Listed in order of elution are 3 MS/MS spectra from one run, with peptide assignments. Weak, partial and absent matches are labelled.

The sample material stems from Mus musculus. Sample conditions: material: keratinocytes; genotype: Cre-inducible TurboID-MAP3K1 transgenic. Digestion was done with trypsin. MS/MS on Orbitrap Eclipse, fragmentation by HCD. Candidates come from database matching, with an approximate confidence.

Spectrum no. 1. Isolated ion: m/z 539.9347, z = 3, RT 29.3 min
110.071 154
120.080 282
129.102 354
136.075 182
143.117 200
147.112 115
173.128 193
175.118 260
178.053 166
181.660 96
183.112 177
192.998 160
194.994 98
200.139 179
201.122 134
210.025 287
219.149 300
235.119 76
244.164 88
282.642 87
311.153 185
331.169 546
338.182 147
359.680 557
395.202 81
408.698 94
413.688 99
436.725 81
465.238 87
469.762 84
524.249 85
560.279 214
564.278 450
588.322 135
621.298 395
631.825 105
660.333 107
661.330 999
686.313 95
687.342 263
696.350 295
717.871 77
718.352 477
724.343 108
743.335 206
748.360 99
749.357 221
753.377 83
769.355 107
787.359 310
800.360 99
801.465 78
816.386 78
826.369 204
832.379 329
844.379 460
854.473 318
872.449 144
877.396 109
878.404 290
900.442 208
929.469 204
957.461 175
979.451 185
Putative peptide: [+57.0215]-LGERDDTIPPEYR (30%); LGERDD[+57.0215]TIPPEYR (15%); LGE[+57.0215]RDDTIPPEYR (10%); LGERD[+57.0215]DTIPPEYR (10%)
Localization is not certain.
Assigned peaks (first sequence):
110.071 154 ?
120.080 282 ?
129.102 354 ?
136.075 182 imm(Y)
143.117 200 a1
147.112 115 ?
173.128 193 ?
175.118 260 y1
178.053 166 ?
181.660 96 ?
183.112 177 ?
192.998 160 ?
194.994 98 ?
200.139 179 a2
201.122 134 ?
210.025 287 ?
219.149 300 ?
235.119 76 ?
244.164 88 ?
282.642 87 y4(2+)
311.153 185 ?
331.169 546 y5(2+)
338.182 147 y2
359.680 557 ?
395.202 81 ?
408.698 94 ?
413.688 99 b7-18(2+)
436.725 81 ?
465.238 87 ?
469.762 84 ?
524.249 85 ?
560.279 214 ?
564.278 450 y4
588.322 135 ?
621.298 395 ?
631.825 105 ?
660.333 107 ?
661.330 999 y5
686.313 95 ?
687.342 263 ?
696.350 295 ?
717.871 77 ?
718.352 477 ?
724.343 108 y12(2+)
743.335 206 b6
748.360 99 ?
749.357 221 ?
753.377 83 ?
769.355 107 ?
787.359 310 ?
800.360 99 ?
801.465 78 ?
816.386 78 a7
826.369 204 b7-18
832.379 329 ?
844.379 460 b7
854.473 318 ?
872.449 144 ?
877.396 109 ?
878.404 290 ?
900.442 208 ?
929.469 204 a8
957.461 175 b8
979.451 185 ?

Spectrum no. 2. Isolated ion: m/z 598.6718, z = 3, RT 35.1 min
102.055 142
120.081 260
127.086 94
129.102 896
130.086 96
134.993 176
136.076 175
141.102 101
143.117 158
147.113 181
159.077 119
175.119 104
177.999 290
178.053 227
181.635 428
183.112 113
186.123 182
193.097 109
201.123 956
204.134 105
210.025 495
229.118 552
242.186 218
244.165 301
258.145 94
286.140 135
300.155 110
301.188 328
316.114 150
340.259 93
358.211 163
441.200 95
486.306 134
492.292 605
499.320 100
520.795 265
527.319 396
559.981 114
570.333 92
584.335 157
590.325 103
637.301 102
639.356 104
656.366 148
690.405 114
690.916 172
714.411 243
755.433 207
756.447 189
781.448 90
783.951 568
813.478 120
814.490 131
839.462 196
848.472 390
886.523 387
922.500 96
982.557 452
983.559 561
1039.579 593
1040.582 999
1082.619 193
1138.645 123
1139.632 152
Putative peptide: VEGEIKVPEVDIK[+57.0215]GPK (65%); VEGEIKVPEVD[+57.0215]IKGPK (5%)
Localization is not certain.
Assigned peaks (first sequence):
102.055 142 imm(E)
120.081 260 ?
127.086 94 ?
129.102 896 y1-18
130.086 96 y1-17
134.993 176 ?
136.076 175 ?
141.102 101 ?
143.117 158 ?
147.113 181 y1
159.077 119 ?
175.119 104 ?
177.999 290 ?
178.053 227 ?
181.635 428 ?
183.112 113 ?
186.123 182 ?
193.097 109 ?
201.123 956 a2
204.134 105 ?
210.025 495 ?
229.118 552 b2
242.186 218 ?
244.165 301 y2
258.145 94 a3
286.140 135 b3
300.155 110 int(GEI)
301.188 328 y3
316.114 150 int(EGE)
340.259 93 ?
358.211 163 ?
441.200 95 int(PEVD)
486.306 134 y4
492.292 605 ?
499.320 100 ?
520.795 265 ?
527.319 396 ?
559.981 114 ?
570.333 92 ?
584.335 157 ?
590.325 103 ?
637.301 102 ?
639.356 104 ?
656.366 148 b6
690.405 114 ?
690.916 172 ?
714.411 243 y6
755.433 207 b7
756.447 189 ?
781.448 90 ?
783.951 568 ?
813.478 120 y7
814.490 131 ?
839.462 196 y15-17(2+)
848.472 390 ?
886.523 387 ?
922.500 96 ?
982.557 452 ?
983.559 561 ?
1039.579 593 y9
1040.582 999 ?
1082.619 193 ?
1138.645 123 y10
1139.632 152 ?

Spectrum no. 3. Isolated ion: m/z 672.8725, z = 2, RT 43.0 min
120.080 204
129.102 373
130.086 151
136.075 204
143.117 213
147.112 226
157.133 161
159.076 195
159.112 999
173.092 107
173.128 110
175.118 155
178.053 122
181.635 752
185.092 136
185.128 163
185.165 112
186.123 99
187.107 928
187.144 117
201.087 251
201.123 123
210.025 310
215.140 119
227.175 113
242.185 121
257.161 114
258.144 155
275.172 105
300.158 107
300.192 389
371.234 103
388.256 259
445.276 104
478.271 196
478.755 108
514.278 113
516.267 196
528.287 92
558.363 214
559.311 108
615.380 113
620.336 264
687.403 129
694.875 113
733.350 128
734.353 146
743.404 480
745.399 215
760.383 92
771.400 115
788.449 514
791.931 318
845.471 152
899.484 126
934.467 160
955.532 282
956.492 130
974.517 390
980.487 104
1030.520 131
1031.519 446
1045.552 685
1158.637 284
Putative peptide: SVLAE[+57.0215]TEGILQK (75%)
Assigned peaks:
120.080 204 ?
129.102 373 y1-18
130.086 151 y1-17
136.075 204 ?
143.117 213 ?
147.112 226 y1
157.133 161 int(LA-28)
159.076 195 ?
159.112 999 a2
173.092 107 ?
173.128 110 ?
175.118 155 ?
178.053 122 ?
181.635 752 ?
185.092 136 ?
185.128 163 int(LA)
185.165 112 ?
186.123 99 ?
187.107 928 b2
187.144 117 ?
201.087 251 ?
201.123 123 ?
210.025 310 ?
215.140 119 ?
227.175 113 int(IL)
242.185 121 ?
257.161 114 y2-18
258.144 155 y2-17
275.172 105 y2
300.158 107 int(EGI)
300.192 389 b3
371.234 103 b4
388.256 259 y3
445.276 104 ?
478.271 196 ?
478.755 108 y8-18(2+)
514.278 113 y9-18(2+)
516.267 196 ?
528.287 92 ?
558.363 214 y5
559.311 108 ?
615.380 113 ?
620.336 264 ?
687.403 129 y6
694.875 113 ?
733.350 128 ?
734.353 146 ?
743.404 480 ?
745.399 215 ?
760.383 92 ?
771.400 115 ?
788.449 514 y7
791.931 318 ?
845.471 152 ?
899.484 126 ?
934.467 160 ?
955.532 282 ?
956.492 130 ?
974.517 390 y8
980.487 104 ?
1030.520 131 ?
1031.519 446 ?
1045.552 685 y9
1158.637 284 y10